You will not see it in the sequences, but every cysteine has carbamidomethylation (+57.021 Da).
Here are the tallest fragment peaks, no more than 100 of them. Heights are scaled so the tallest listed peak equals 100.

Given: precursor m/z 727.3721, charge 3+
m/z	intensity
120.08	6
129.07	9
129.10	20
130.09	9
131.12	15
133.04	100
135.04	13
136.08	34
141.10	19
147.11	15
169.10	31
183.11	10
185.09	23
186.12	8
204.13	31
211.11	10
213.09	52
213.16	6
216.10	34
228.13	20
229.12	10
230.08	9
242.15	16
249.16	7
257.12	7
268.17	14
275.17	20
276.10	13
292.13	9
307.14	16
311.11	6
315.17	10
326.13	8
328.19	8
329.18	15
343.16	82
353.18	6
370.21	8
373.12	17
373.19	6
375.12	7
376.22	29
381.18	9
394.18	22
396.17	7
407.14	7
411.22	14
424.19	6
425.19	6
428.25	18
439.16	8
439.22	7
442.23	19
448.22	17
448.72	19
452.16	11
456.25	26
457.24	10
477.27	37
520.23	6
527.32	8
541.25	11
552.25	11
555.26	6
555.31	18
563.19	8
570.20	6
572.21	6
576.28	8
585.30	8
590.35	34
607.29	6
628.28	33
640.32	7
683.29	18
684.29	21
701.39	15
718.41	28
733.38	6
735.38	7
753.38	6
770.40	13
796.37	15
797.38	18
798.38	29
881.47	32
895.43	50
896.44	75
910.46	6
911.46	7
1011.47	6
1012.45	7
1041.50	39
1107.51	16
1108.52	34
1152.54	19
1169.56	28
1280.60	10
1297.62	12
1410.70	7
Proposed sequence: LNDLVSQLQQCYQLTTAGK (near certain)
Precursor mass error: +0.1 ppm | Share of listed intensity explained: 48% | Protein match: Coatomer subunit alpha (LOC113495443, A0A7E5VNQ1) | Position in protein: 1016-1034 | Protein's organism: Trichoplusia ni | Measured neutral mass: 2179.094 Da | Residues the ladder does not order: L1-N2, S6-Q7
Matched peaks:
  133.04 imm(C(cam))
  343.16 b3
  1041.50 y9
  477.27 y5
  136.08 imm(Y)
  590.35 y6
  881.47 y8
  204.13 y2
  376.22 y4
  718.41 y7
  1169.56 y10
  456.25 b4
  129.10 y1-H2O
  228.13 b2
  275.17 y3
  442.23 internal NDLV
  1152.54 y10-NH3
  428.25 a4
  555.31 b5
  701.39 y7-NH3
  329.18 internal SQL
  147.11 y1
  770.40 b7
  1297.62 y11
  452.16 internal QCY
  1280.60 y11-NH3
  315.17 a3
  457.24 internal SQLQ
  211.11 b2-NH3
  130.09 y1-NH3
  328.19 internal DLV
  527.32 a5
  326.13 b3-NH3
  576.28 y10-H2O^2
  370.21 internal QLQ
  186.12 y2-H2O
  1410.70 y12
  439.22 b4-NH3
  753.38 b7-NH3

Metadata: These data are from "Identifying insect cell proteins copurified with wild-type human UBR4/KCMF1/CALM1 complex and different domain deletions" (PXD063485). The sample derives from Trichoplusia ni. Proteins were proteolysed with trypsin. Fragmentation was carried out by HCD, with Orbitrap Exploris 480 as the instrument.